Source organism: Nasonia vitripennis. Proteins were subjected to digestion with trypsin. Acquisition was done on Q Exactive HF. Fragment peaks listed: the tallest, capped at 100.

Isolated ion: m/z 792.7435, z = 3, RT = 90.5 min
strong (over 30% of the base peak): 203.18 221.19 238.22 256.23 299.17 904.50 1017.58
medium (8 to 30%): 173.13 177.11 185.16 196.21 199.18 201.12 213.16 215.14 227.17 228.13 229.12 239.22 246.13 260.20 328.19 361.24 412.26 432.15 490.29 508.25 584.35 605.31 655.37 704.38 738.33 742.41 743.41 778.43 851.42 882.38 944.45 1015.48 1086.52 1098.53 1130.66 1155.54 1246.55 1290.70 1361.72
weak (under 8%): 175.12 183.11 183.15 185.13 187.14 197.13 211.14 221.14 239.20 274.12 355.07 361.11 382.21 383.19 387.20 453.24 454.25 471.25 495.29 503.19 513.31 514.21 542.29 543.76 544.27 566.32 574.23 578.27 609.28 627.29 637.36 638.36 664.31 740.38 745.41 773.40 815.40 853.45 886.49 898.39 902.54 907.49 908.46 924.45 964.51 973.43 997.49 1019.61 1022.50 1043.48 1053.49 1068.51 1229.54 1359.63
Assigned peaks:
* 260.20 = y2
* 361.24 = y3
* 490.29 = y4
* 605.31 = y5
* 704.38 = y6
* 904.50 = y8
* 1017.58 = y9
* 1130.66 = y10
* 1290.70 = y11
* 1361.72 = y12
* 228.13 = b2
* 299.17 = b3
* 412.26 = b4
* 513.31 = b5
* 584.35 = b6
* 655.37 = b7
* 815.40 = b8
* 944.45 = b9
* 1015.48 = b10
* 1086.52 = b11
* 1246.55 = b12
* 1359.63 = b13
* 773.40 = y7-H2O
* 387.20 = y7-H2O(2+)
* 886.49 = y8-H2O
* 495.29 = b5-H2O
* 566.32 = b6-H2O
* 637.36 = b7-H2O
* 638.36 = b7-NH3
* 997.49 = b10-H2O
* 1068.51 = b11-H2O
* 1229.54 = b12-NH3
* 361.11 = int AC[Carbamidomethyl]E
* 432.15 = int AAC[Carbamidomethyl]E
Sequence: INALTAAC[Carbamidomethyl]EAAC[Carbamidomethyl]LILSVDETIK
Reliability: 0.99
Chemical formula: C101H174N26O35S2
Error: +0.4 ppm
Intensity explained: 39%
Bond coverage: 18 of 21
Protein match: T-complex protein 1 subunit eta (A0A7M6UCQ1)
Protein's organism: Nasonia vitripennis
Measured neutral mass: 2375.209 Da